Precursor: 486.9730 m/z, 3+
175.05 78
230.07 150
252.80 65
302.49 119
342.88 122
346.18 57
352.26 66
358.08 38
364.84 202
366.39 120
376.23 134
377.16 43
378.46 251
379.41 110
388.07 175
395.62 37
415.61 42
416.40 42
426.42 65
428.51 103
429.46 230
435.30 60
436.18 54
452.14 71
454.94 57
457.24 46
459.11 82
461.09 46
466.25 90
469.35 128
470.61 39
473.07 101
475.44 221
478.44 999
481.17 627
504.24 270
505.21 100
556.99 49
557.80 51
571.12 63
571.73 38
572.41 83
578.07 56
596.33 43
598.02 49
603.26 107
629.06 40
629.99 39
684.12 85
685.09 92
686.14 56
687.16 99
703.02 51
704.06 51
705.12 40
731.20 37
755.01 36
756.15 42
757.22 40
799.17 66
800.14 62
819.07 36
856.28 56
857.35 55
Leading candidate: [TMT6plex]-LASQVQVQK[TMT6plex] (prob. 0.98)
Calculated monoisotopic mass: 1457.8972 Da; Matched intensity: 43%; Bonds covered: 4 of 8; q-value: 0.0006; From protein: Exosome complex component 10 (Exosc10, P56960); Location: 726-734; Residues whose order the peaks leave open: L1-V5
Peak identities: 364.84: b5^2, 366.39: y4^2, 376.23: y1, 377.16: y1 iso1, 428.51: b6^2, 469.35: b7-18^2, 478.44: b7^2, 481.17: precursor-18^3, 504.24: y2, 505.21: y2 iso1, 603.26: y3, 856.28: b6

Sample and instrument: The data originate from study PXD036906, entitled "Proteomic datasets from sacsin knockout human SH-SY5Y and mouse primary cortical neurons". The sample material stems from Mus musculus. For digestion, trypsin was used. Frag. method: CID. Fragment m/z values are accurate only to about 0.5.